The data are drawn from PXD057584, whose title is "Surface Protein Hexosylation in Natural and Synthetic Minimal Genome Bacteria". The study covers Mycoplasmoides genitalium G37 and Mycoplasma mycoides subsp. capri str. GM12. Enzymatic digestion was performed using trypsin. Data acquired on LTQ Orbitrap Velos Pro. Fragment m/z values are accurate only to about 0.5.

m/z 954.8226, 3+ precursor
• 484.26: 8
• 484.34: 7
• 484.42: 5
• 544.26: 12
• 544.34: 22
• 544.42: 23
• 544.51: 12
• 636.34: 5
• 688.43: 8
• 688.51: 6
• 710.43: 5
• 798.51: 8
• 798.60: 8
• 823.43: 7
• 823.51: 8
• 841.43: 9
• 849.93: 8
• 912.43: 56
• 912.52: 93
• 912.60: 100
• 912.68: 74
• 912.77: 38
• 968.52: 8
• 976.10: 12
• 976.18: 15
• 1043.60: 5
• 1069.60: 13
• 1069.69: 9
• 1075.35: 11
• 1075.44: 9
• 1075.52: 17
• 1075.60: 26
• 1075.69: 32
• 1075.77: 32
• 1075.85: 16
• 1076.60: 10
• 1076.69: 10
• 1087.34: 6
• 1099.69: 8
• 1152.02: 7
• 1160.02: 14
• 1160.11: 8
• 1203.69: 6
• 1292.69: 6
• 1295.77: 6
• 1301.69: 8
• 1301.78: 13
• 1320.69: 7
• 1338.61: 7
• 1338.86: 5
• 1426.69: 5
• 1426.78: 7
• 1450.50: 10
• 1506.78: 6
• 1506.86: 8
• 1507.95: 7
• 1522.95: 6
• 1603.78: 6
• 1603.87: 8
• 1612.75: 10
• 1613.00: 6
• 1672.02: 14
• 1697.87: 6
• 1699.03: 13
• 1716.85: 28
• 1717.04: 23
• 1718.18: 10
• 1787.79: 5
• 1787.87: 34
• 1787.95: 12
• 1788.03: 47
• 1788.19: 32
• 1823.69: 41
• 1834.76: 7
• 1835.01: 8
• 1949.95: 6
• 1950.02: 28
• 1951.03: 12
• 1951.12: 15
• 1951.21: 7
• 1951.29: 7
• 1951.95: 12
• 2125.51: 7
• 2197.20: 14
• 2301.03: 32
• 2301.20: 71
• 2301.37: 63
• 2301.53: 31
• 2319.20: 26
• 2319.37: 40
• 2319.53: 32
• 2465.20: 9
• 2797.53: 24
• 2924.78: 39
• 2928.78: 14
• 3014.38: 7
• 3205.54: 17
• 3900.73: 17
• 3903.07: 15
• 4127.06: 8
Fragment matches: 544.42 y_5+ | 912.60 y_9+ | 1075.69 y_10+ +Y | 1338.61 y_25++ | 636.34 b_6+ | 1603.87 b_15+ | 1716.85 b_16+ +L | 1788.03 b_17+ +A | 1951.29 b_18+ +Y | 976.18 b_18++ | 2319.37 b_22+ | 1160.02 b_22++ | 1301.78 b_25++ +PSV | 798.51 y_8-NH3+ | 1043.60 b_10-H2O+ | 1699.03 b_16-H2O+ | 849.93 b_16-H2O++ | 2301.20 b_22-H2O+ | 1292.69 b_25-H2O++
Potential peptides:
#1 VSYGQTPNTLANEIDLAYPGTLPSVNK - 0.90
PTMs: none; Calculated monoisotopic mass: 2861.4447 Da; Error: +0.4 ppm; Intensity explained: 26%; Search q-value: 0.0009